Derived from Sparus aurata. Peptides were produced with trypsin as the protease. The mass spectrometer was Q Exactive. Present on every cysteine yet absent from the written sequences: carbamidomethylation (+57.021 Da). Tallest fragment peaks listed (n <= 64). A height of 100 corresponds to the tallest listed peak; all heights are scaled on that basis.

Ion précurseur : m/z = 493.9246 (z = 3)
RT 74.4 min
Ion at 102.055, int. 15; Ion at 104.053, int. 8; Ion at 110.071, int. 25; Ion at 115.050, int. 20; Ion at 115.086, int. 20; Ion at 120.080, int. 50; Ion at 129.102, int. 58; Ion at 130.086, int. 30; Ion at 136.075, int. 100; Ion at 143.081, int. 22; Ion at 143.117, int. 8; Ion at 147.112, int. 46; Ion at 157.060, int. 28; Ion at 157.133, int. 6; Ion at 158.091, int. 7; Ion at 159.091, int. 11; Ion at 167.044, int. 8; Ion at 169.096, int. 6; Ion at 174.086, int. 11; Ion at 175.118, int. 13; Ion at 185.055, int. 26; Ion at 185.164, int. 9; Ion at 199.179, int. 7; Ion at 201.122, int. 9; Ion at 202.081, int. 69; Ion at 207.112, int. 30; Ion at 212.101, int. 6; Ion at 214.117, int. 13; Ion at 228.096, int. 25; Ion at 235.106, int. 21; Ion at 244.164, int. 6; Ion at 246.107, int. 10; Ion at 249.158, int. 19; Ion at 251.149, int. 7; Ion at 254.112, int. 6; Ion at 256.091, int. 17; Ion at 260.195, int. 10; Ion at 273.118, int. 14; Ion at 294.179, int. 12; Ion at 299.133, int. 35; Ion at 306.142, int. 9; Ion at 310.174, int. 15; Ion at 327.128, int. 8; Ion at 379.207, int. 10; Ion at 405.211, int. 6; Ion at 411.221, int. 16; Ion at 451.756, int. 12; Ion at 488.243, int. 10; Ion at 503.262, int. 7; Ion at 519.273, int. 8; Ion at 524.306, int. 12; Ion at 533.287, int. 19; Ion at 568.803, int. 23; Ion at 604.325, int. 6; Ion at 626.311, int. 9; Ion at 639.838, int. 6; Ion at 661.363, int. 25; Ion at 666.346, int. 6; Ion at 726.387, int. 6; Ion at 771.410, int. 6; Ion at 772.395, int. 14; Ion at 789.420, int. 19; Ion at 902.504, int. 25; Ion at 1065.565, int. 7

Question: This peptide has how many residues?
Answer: 13 residues.

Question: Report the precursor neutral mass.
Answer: From (m/z − 1.00728) × 3 we get 1478.752 Da.

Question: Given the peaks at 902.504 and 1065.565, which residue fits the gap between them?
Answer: The distance between the peaks is 163.061, which fits the residue mass of tyrosine (Y), 163.063.

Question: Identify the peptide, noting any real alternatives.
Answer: SNAAAYLQHLTYK
Probability: 0.99

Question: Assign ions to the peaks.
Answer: 147.112 y1 +K | 310.174 y2 +Y | 411.221 y3 +T | 524.306 y4 +L | 661.363 y5 +H | 789.420 y6 +Q | 902.504 y7 +L | 451.756 y7++ | 1065.565 y8 +Y | 533.287 y8++ | 568.803 y9++ +A | 604.325 y10++ +A | 639.838 y11++ +A | 202.081 b2 +SN | 273.118 b3 +A | 129.102 y1-H2O | 130.086 y1-NH3 | 771.410 y6-H2O | 772.395 y6-NH3 | 185.055 b2-NH3 | 256.091 b3-NH3 | 327.128 b4-NH3 | 174.086 a2 | 488.243 precursor-NH3+++ | 115.086 internal AA-CO | 143.081 internal AA | 207.112 internal AY-CO | 214.117 internal AAA | 235.106 internal AY | 251.149 internal HL | 306.142 internal AAY | 379.207 internal LQH | 405.211 internal YLQ | 110.071 Imm-H | 136.075 Imm-Y

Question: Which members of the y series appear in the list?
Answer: y1, y2, y3, y4, y5, y6, y7, y8, y9, y10 and y11.

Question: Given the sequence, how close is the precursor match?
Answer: With a calculated m/z of 493.9245, the error comes to +0.1 ppm.